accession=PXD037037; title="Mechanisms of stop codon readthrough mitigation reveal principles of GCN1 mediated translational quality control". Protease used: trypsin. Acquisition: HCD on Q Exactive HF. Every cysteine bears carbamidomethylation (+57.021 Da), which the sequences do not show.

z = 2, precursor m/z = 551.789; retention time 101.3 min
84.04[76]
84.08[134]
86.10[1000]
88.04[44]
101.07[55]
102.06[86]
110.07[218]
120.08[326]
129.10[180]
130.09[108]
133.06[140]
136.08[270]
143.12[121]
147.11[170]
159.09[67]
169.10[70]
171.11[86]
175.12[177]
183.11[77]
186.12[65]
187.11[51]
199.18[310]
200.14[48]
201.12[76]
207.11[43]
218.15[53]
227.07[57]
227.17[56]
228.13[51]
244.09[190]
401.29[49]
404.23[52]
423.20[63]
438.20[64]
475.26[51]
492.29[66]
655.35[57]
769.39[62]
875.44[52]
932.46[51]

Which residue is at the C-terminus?
Arginine (R).

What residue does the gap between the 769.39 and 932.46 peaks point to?
The spacing of 163.07 matches tyrosine (Y), whose residue mass is 163.06.

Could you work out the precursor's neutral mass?
The value is 1101.563 Da, the product of (m/z − 1.00728) and 2.

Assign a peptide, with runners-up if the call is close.
VAYNYFLGR, probability 0.95

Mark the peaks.
imm. L/I = 86.10 | imm. F = 120.08 | imm. Y = 136.08 | a2+ = 143.12 | b2+ = 171.11 | y1+ = 175.12 | y4-NH3+ = 475.26 | y4+ = 492.29 | y5+ = 655.35 | y6+ = 769.39 | y7+ = 932.46

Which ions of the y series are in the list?
y1, y4, y5, y6 and y7.

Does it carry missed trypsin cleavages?
There are none.

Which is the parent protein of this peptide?
PCI domain-containing protein 2 homolog (C27F2.10, Q95QU0, Caenorhabditis elegans), residues 222 to 230.

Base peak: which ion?
The annotation at m/z 86.10 is imm. L/I, which stands for the immonium ion of leucine or isoleucine.